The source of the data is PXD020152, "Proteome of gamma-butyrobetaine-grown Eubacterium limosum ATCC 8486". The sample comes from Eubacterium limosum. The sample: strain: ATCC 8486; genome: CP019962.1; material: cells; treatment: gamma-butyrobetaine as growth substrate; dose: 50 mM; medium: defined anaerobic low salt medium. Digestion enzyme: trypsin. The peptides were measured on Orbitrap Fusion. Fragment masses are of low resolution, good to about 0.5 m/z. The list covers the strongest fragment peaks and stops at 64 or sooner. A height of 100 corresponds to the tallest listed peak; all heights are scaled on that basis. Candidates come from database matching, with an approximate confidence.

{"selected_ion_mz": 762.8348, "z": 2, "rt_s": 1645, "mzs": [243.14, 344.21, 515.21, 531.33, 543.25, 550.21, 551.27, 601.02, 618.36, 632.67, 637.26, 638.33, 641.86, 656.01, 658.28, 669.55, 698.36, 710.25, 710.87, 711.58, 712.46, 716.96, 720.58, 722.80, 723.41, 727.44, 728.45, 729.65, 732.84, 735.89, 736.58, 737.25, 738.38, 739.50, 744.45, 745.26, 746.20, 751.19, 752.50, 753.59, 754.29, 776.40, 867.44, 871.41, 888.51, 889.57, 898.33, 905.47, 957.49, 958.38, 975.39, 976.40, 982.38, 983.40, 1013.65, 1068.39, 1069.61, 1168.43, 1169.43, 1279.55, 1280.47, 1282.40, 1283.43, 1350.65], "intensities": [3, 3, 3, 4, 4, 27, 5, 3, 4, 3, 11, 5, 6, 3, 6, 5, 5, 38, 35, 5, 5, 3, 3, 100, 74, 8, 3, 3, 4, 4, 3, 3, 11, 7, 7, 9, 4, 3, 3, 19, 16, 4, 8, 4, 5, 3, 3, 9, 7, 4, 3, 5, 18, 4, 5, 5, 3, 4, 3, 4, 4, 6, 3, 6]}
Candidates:
- LENWDETSPYDR | almost certain, 99%
Mods: none
Elemental formula: C66H93N17O25
Precursor error: +1.4 ppm
Intensity explained: 26%
Bonds covered: 8 of 11
Source protein: HPr kinase/phosphorylase (hprK, A0ABT5UKL7)
Residues the ladder does not order: L1-E2, P9-D11
Explained peaks: 550.21 -> y4 | 637.26 -> y5 | 738.38 -> y6 | 867.44 -> y7 | 982.38 -> y8 | 1168.43 -> y9 | 641.86 -> y10 2+ | 243.14 -> b2 | 543.25 -> b4 | 658.28 -> b5 | 888.51 -> b7 | 975.39 -> b8 | 1350.65 -> b11 | 871.41 -> b7-NH3 | 515.21 -> a4 | 753.59 -> parent-H2O 2+ | 551.27 -> y4 iso1 | 638.33 -> y5 iso1 | 983.40 -> y8 iso1 | 1169.43 -> y9 iso1